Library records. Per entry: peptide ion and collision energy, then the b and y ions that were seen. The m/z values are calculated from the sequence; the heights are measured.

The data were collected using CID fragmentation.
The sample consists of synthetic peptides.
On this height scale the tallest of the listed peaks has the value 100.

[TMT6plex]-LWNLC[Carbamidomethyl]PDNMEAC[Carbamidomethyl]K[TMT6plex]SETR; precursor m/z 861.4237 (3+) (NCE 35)
276.1666 ... 14 y2, 343.2543 ... 16 b1, 492.2412 ... 5 y4, 505.2685 ... 2 y6^2
529.3336 ... 12 b2, 540.7871 ... 28 y7^2, 605.3084 ... 5 y8^2, 643.3765 ... 35 b3
670.8286 ... 7 y9^2, 727.8501 ... 100 y10^2, 756.4606 ... 26 b4, 785.3636 ... 5 y11^2
833.8900 ... 51 y12^2, 849.4991 ... 5 y5, 913.9053 ... 16 y13^2, 916.4912 ... 44 b5
970.4473 ... 19 y14^2, 1009.5298 ... 7 y6, 1027.4688 ... 14 y15^2, 1046.0149 ... 7 b13^2
1080.5669 ... 14 y7, 1089.5310 ... 9 b14^2, 1120.5084 ... 72 y16^2, 1128.5709 ... 56 b7
1154.0522 ... 74 b15^2, 1204.5760 ... 28 b16^2, 1209.6095 ... 7 y8, 1242.6139 ... 5 b8
1373.6543 ... 2 b9, 1454.6929 ... 5 y10, 1502.6969 ... 7 b10, 1666.7726 ... 9 y12

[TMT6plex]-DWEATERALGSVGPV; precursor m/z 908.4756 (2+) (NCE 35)
272.1605 ... 4 y3, 345.1971 ... 46 b1, 371.2289 ... 2 y4, 458.2609 ... 4 y5
515.2824 ... 3 y6, 531.2765 ... 16 b2, 559.2774 ... 16 b7^2, 578.8196 ... 2 y12^2
594.7960 ... 9 b8^2, 628.3665 ... 4 y7, 643.3409 ... 1 y13^2, 651.3380 ... 14 b9^2
660.3190 ... 59 b3, 679.8488 ... 19 b10^2, 699.4036 ... 3 y8, 723.3647 ... 59 b11^2
731.3562 ... 19 b4, 736.3806 ... 2 y14^2, 772.8990 ... 83 b12^2, 801.4097 ... 100 b13^2
832.4039 ... 15 b5, 849.9361 ... 33 b14^2, 855.5047 ... 40 y9, 961.4465 ... 25 b6
984.5472 ... 11 y10, 1085.5950 ... 23 y11, 1117.5476 ... 11 b7, 1156.6321 ... 61 y12
1188.5847 ... 6 b8, 1285.6747 ... 24 y13, 1301.6687 ... 19 b9, 1358.6902 ... 8 b10
1445.7222 ... 9 b11, 1471.7540 ... 57 y14, 1544.7906 ... 10 b12, 1601.8121 ... 13 b13

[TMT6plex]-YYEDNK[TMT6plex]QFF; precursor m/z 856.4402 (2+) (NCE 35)
313.1547 ... 1 y2, 393.2336 ... 17 b1, 556.2969 ... 9 b2, 636.3373 ... 21 b6^2
685.3395 ... 19 b3, 700.3665 ... 70 b7^2, 773.9008 ... 64 b8^2, 798.4711 ... 9 y4
800.3664 ... 100 b4, 912.5141 ... 82 y5, 914.4093 ... 8 b5, 1027.5410 ... 20 y6
1156.5836 ... 13 y7, 1271.6672 ... 2 b6, 1319.6470 ... 22 y8

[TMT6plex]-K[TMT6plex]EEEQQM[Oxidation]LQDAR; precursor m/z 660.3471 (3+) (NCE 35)
246.1561 ... 33 y2, 423.2603 ... 7 b3^2, 487.7816 ... 13 b4^2, 551.8109 ... 7 b5^2
602.3256 ... 7 y5, 615.8401 ... 20 b6^2, 689.3578 ... 7 b7^2, 867.4426 ... 100 b10^2
902.9612 ... 7 b11^2

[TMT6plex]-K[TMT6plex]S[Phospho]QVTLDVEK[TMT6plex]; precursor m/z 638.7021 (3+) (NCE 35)
294.2177 ... 8 b1^2, 376.2757 ... 37 y1, 377.7169 ... 19 b2^2, 441.7462 ... 16 b3^2
491.2804 ... 54 b4^2, 505.3183 ... 37 y2, 516.8105 ... 1 y7^2, 541.8042 ... 8 b5^2
580.8398 ... 8 y8^2, 587.4281 ... 17 b1, 598.3463 ... 29 b6^2, 604.3867 ... 88 y3
655.8597 ... 100 b7^2, 664.3391 ... 1 y9^2, 705.3939 ... 29 b8^2, 719.4137 ... 48 y4
754.4265 ... 3 b2, 769.9152 ... 19 b9^2, 832.4977 ... 37 y5, 933.5454 ... 53 y6
981.5535 ... 1 b4, 1032.6139 ... 16 y7, 1160.6724 ... 15 y8, 1310.7122 ... 1 b7

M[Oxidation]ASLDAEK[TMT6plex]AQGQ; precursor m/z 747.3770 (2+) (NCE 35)
219.0798 ... 3 b2, 306.1118 ... 3 b3, 332.1565 ... 7 y3, 403.1936 ... 11 y4
419.1959 ... 3 b4, 534.2228 ... 12 b5, 538.2827 ... 2 y8^2, 546.2839 ... 9 b8^2
581.8024 ... 13 b9^2, 594.8247 ... 2 y9^2, 605.2599 ... 8 b6, 638.3408 ... 18 y10^2
645.8317 ... 100 b10^2, 673.8593 ... 5 y11^2, 674.3424 ... 61 b11^2, 734.3026 ... 8 b7
760.4515 ... 22 y5, 889.4941 ... 15 y6, 960.5312 ... 17 y7, 1075.5581 ... 19 y8
1091.5604 ... 26 b8, 1162.5975 ... 29 b9, 1188.6422 ... 7 y9, 1275.6742 ... 4 y10
1290.6561 ... 5 b10, 1347.6776 ... 2 b11

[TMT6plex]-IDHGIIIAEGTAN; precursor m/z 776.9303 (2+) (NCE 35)
362.1670 ... 5 y4, 439.7685 ... 43 b6^2, 458.2812 ... 12 b2, 491.2096 ... 10 y5
496.3105 ... 38 b7^2, 531.8291 ... 43 b8^2, 562.2467 ... 22 y6, 595.3401 ... 12 b3
596.3504 ... 100 b9^2, 624.8611 ... 48 b10^2, 652.3616 ... 20 b4, 675.3308 ... 75 y7
710.9035 ... 25 b12^2, 765.4457 ... 15 b5, 788.4149 ... 5 y8, 878.5297 ... 55 b6
991.6138 ... 92 b7, 1062.6509 ... 55 b8, 1191.6935 ... 30 b9, 1248.7150 ... 5 b10

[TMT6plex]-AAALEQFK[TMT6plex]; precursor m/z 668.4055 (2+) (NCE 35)
301.2073 ... 65 b1, 372.2444 ... 52 b2, 376.2757 ... 86 y1, 443.2816 ... 83 b3
447.2683 ... 5 y5^2, 518.3054 ... 2 y7^2, 523.3442 ... 58 y2, 556.3656 ... 74 b4
651.4027 ... 100 y3, 685.4082 ... 64 b5, 780.4453 ... 70 y4, 813.4668 ... 62 b6
893.5294 ... 64 y5, 960.5352 ... 44 b7, 964.5665 ... 55 y6, 1035.6036 ... 90 y7

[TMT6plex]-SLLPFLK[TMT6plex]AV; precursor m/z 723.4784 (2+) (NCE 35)
317.2022 ... 9 b1, 430.2863 ... 31 b2, 452.2969 ... 1 y6^2, 543.3704 ... 57 b3
546.3813 ... 8 y3, 629.4204 ... 34 b7^2, 640.4232 ... 1 b4, 659.4653 ... 5 y4
664.9390 ... 25 b8^2, 787.4915 ... 5 b5, 806.5338 ... 3 y5, 900.5756 ... 6 b6
903.5865 ... 100 y6, 1016.6706 ... 15 y7, 1129.7546 ... 7 y8